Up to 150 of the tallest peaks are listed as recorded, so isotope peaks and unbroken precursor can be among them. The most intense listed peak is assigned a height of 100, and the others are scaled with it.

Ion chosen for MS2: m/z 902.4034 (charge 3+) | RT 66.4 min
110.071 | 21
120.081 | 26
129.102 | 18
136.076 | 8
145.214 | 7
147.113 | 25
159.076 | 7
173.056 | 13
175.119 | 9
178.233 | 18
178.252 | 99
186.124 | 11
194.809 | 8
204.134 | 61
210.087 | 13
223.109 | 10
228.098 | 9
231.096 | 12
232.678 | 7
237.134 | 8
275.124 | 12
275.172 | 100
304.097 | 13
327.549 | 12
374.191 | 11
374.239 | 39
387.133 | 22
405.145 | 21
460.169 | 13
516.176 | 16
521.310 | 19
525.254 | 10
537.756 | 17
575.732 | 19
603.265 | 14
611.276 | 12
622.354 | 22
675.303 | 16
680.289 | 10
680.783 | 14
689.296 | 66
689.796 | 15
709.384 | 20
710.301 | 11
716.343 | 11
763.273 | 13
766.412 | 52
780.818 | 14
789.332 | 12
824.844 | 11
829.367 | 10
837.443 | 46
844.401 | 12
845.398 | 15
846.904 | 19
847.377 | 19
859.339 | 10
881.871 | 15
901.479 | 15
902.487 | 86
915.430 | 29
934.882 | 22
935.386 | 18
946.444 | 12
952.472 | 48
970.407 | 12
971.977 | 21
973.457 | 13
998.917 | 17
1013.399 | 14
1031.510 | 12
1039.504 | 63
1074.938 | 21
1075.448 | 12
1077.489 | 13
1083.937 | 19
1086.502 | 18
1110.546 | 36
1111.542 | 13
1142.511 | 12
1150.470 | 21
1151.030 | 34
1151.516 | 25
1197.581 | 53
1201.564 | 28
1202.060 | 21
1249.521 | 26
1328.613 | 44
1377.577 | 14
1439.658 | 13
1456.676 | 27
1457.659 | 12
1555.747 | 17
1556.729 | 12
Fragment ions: 147.113: y1; 204.134: y2; 275.172: y3; 374.239: y4; 521.310: y5; 622.354: y6; 709.384: y7; 766.412: y8; 837.443: y9; 952.472: y10; 1039.504: y11; 1110.546: y12; 1197.581: y13; 1328.613: y14; 1456.676: y15; 1555.747: y16; 846.904: y17^2; 915.430: y18^2; 971.977: y19^2; 1086.502: y21^2; 1151.030: y22^2; 1201.564: y23^2; 173.056: b2; 304.097: b3; 405.145: b4; 1013.399: b9; 1150.470: b10; 575.732: b10^2; 1249.521: b11; 1377.577: b12; 689.296: b12^2; 934.882: b17^2; 970.407: b18^2; 998.917: b19^2; 129.102: y1-18; 186.124: y2-18; 1439.658: y15-17; 1077.489: y21-18^2; 1142.511: y22-17^2; 387.133: b4-18; 516.176: b5-18; 680.289: b12-18^2; 680.783: b12-17^2; 789.332: b14-18^2; 824.844: b15-18^2; 1083.937: b21-18^2; 159.076: int. SA; 231.096: int. TE; 237.134: int. HV; 275.124: int. HH; 374.191: int. HHV; 460.169: int. TEND; 110.071: imm. H; 120.081: imm. F; 689.796: b12^2 isotope; 935.386: b17^2 isotope; 1111.542: y12 isotope; 1202.060: y23^2 isotope
Candidate: N(deam)GMTENDIHHVQMSASDAGSTFVAGK
Reliability: good, 95%
Alternative assignments: n/a
Molecular formula: C111H173N33O42S2
Monoisotopic mass: 2704.1857 Da
Error: +1.0 ppm
Share of listed intensity explained: 70%
Bonds covered: 23 of 25
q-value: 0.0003
Observed mass: 2704.188 Da
Order not fixed by the main ion series: N1-G2, N6-D7

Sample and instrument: Species of origin: Moorella thermoacetica ATCC 39073. Experimental condition: strain: ATCC 39073. Digestion protease: trypsin. Mass spectrometer Orbitrap Fusion Lumos, fragmentation HCD.